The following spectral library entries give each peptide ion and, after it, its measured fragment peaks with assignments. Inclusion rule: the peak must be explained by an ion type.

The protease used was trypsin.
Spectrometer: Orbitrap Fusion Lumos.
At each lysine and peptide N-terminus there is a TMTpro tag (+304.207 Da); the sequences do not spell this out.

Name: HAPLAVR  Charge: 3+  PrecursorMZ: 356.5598
110.071 : 18 immonium H
158.092 : 6 y1-NH3
175.119 : 24 y1
221.640 : 85 b1 2+
257.160 : 15 b2 2+
278.184 : 36 y5 2+
282.181 : 24 int APL
305.214 : 24 tag ion
305.684 : 5 b3 2+
328.197 : 9 y3-NH3
345.224 : 55 y3
381.248 : 6 int PLAV
414.278 : 39 a1
442.273 : 93 b1
458.307 : 88 y4
485.315 : 5 a2
513.309 : 32 b2
538.333 : 9 y5-NH3
555.360 : 100 y5
626.401 : 14 y6
Reliability: 99%